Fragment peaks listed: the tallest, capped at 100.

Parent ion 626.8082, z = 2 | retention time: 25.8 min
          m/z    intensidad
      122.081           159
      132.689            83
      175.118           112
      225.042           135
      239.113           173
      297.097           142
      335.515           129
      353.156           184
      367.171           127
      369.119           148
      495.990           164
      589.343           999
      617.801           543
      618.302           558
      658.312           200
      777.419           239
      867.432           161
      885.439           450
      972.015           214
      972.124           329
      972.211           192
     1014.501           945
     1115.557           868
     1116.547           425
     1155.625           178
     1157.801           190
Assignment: HTFYDAPFVR, probability 99%
Modified residues: none; From protein: Uncharacterized protein (SS50377_14410, V6LMH3); Protein's organism: Spironucleus salmonicida; Observed mass: 1251.602 Da
Labelled peaks:
y1: 175.118
b2: 239.113
y5: 589.343
prec-H2O++: 617.801
prec-H2O++ isotope: 618.302
y7: 867.432
y8: 1014.501
y9: 1115.557

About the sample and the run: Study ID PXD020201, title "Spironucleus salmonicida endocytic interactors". Species of origin: Spironucleus salmonicida. The protease used was trypsin. The mass spectrometer used for acquisition was Orbitrap Fusion Lumos.